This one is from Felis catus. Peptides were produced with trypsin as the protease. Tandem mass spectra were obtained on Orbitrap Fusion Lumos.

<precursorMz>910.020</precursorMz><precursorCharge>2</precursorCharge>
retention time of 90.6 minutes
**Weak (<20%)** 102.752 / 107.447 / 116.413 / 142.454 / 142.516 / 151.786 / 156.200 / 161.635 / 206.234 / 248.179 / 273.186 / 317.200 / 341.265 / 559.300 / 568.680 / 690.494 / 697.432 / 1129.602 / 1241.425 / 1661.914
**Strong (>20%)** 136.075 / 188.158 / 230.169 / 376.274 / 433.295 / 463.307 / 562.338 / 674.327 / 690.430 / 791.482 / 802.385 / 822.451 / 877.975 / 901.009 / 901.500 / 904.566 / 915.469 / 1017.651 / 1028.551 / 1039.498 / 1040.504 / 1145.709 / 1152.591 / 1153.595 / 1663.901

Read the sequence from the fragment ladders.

The precursor, m/z 910.020 with charge state 2+, has neutral mass 1818.025 Da.

y ions read from the C-terminal end; the starting point is water plus a proton (19.018):
y1 376.274: +357.256 = K(+229.16)
y2 463.307: +87.033 = S
y4 690.430: +227.123 = a gap, perhaps A + R, or L/I + N, or Q + V
y5 791.482: +101.052 = T
y6 904.566: +113.084 = L/I
y7 1017.651: +113.085 = L/I
y8 1145.709: +128.058 = Q
The gap from the last y ion to the whole peptide (MH+) is 673.32, which corresponds to a stretch that the mass alone does not identify

b ladder from the N-terminus, baseline proton = 1.007:
b1 317.200: +316.193 = S with the terminal +229.16
b3 559.300: +242.100 = a gap, perhaps N + Q
b4 674.327: +115.027 = D
b5 802.385: +128.058 = Q
b6 915.469: +113.084 = L/I
b7 1028.551: +113.082 = L/I
b8 1129.602: +101.051 = T

The steps fix [TMT6plex]-S[242.100]DQLLT[227.123]SK[TMT6plex], where a mass stands for residues that they leave open. Leu and Ile weigh the same, so both are written L.

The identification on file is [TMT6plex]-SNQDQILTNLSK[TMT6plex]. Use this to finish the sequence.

242.100 Da is NQ, whose residues add up to 242.102.
227.123 Da is NL, whose residues add up to 227.127.
Its calculated mass is 1818.025 Da, and the precursor gives 1818.025.

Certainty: firm
Fragment annotation: 230.169 [intact tag], 317.200 [b1], 376.274 [y1], 463.307 [y2], 559.300 [b3], 674.327 [b4], 690.430 [y4], 791.482 [y5], 802.385 [b5], 901.009 [parent-H2O++], 901.500 [parent-NH3++], 904.566 [y6], 915.469 [b6], 1017.651 [y7], 1028.551 [b7], 1129.602 [b8], 1145.709 [y8]